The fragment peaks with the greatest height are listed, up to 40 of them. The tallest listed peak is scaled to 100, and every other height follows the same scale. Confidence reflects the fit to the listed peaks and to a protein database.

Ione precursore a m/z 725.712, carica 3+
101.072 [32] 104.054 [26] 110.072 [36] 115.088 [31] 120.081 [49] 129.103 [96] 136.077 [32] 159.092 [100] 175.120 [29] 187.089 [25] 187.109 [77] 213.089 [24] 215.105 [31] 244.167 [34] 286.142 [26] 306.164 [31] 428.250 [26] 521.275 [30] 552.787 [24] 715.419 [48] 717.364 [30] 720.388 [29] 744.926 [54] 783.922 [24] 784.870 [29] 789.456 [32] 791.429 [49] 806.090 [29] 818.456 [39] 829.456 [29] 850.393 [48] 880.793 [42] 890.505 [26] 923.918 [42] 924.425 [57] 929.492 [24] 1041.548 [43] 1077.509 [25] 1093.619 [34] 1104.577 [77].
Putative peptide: TKTLEFAVEDPDNPLNFPK [90%]
PTMs: none | Matched intensity: 28% | Bonds covered: 7 of 18 | Source protein: nitrate reductase (quinone) (DEACI_1355, A0A8S0WF62) | Protein positions: 682-700
Matched peaks: [(120.08, "imm. F"), (129.10, "y1-H2O"), (244.17, "y2"), (521.28, "y9^2+"), (715.42, "y6"), (720.39, "b6"), (791.43, "b7"), (829.46, "y7"), (890.51, "b8"), (1041.55, "y9")]

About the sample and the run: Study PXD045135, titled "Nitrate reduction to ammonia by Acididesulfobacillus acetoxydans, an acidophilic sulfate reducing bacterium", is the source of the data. The sample originates from Acididesulfobacillus acetoxydans. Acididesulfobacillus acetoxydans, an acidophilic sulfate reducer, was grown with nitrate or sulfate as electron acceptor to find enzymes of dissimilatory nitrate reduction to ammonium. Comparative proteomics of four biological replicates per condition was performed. Experimental condition: strain: DSM 29876; material: cells; medium: anoxic basal medium with glycerol and yeast extract; time: mid-exponential phase; treatment: nitrate as electron acceptor (20 mM nitrate). The digesting enzyme was trypsin. Run on Orbitrap Exploris 480, fragmented with HCD.